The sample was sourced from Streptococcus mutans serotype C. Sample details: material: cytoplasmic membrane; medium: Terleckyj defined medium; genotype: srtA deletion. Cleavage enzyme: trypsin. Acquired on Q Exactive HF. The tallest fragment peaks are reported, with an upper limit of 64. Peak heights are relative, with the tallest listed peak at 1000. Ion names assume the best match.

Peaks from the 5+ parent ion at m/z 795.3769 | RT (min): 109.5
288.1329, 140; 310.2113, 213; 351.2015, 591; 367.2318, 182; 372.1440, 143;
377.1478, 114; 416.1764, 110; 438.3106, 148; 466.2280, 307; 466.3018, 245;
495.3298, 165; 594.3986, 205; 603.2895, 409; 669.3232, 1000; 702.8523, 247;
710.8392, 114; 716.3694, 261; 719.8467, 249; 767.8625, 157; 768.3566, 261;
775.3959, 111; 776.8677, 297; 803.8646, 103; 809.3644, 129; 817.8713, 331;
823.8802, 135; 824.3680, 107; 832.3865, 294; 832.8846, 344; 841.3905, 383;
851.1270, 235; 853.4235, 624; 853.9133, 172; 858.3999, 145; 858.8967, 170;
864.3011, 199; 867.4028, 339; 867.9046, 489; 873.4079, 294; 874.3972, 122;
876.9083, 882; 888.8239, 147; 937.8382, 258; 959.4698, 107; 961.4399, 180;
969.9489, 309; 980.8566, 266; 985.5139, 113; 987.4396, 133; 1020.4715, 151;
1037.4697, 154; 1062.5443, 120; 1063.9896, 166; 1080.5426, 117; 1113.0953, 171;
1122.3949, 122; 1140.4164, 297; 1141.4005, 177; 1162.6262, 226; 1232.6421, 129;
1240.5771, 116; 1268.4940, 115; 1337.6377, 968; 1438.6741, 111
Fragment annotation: 288.1329 -> int TW, 310.2113 -> int PIV, 351.2015 -> y3, 367.2318 -> int PIVG, 377.1478 -> b4, 416.1764 -> int AENT, 466.2280 -> y4, 466.3018 -> int PIVGV, 603.2895 -> y5, 669.3232 -> y11++, 710.8392 -> y12-H2O++, 716.3694 -> y6, 719.8467 -> y12++, 767.8625 -> y13-H2O++, 768.3566 -> y13-NH3++, 776.8677 -> y13++, 809.3644 -> b15-NH3++, 817.8713 -> b15++, 832.3865 -> y14-H2O++, 832.8846 -> y14-NH3++, 841.3905 -> y14++, 853.4235 -> y7, 858.3999 -> b16-H2O++, 858.8967 -> b16-NH3++, 864.3011 -> b8, 867.4028 -> b16++, 867.9046 -> y15-H2O++, 876.9083 -> y15++, 961.4399 -> y16-NH3++, 969.9489 -> y16++, 1020.4715 -> y17++, 1062.5443 -> y9-H2O, 1063.9896 -> y18++, 1122.3949 -> b10-H2O, 1140.4164 -> b10, 1240.5771 -> y10, 1268.4940 -> b11, 1337.6377 -> y11, 1438.6741 -> y12
Suggested sequence: ATGM(+15.99)QDEDFEKPIVGVISTWAENTPC(+57.02)NIHLHDFGK
Posterior probability: 0.99
Mods: oxidation on M4 and carbamidomethylation on C26
Theoretical neutral mass: 3971.8458 Da
Precursor error: +0.6 ppm
Residues whose order the peaks leave open: A1-M4, Q5-D8, F9-E10, P12-G15, C26-I28, F33-K35